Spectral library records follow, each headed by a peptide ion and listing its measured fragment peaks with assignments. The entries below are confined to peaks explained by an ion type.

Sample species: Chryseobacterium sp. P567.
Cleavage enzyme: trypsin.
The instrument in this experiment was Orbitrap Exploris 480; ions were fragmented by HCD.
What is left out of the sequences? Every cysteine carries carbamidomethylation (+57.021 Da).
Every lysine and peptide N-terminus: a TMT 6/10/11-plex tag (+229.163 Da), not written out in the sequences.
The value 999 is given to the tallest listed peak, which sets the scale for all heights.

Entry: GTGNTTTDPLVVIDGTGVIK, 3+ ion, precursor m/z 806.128
230.170 352 cleaved tag
326.172 72 internal DPL
376.276 896 y1
559.305 91 b4
642.343 56 b5-H2O
660.352 149 b5
761.399 110 b6
803.518 178 y6
844.436 58 b7-H2O
862.447 172 b7
918.545 258 y7
959.462 84 b8-H2O
960.454 101 b8-NH3
977.473 999 b8
1187.609 311 b10
Confidence: 0.90